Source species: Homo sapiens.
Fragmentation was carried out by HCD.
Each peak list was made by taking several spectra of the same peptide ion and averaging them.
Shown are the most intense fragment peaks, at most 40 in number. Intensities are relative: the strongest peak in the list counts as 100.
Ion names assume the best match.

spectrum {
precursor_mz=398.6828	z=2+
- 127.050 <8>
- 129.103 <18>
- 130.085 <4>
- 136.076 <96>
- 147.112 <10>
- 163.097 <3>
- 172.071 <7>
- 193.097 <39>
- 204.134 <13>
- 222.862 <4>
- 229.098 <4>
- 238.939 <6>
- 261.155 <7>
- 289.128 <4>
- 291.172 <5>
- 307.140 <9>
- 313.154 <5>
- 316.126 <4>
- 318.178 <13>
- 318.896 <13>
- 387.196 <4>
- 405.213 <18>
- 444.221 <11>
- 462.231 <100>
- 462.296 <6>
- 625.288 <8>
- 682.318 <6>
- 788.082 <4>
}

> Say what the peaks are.
147.11 y1 +K, 204.13 y2 +G, 261.16 y3 +G, 318.18 y4 +G, 405.21 y5 +S, 462.23 y6 +G, 625.29 y7 +Y, 313.15 y7 2+, 682.32 y8 +G, 172.07 b3 +GGG, 129.10 y1-H2O, 130.09 y1-NH3, 387.20 y5-H2O, 444.22 y6-H2O, 136.08 immonium Y

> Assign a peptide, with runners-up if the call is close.
GGGYGSGGGK 0.99

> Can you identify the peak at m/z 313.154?
m/z 313.154 is due to y7 2+, that is, the last 7 residues (YGSGGGK), charge 2+.

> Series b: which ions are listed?
b3.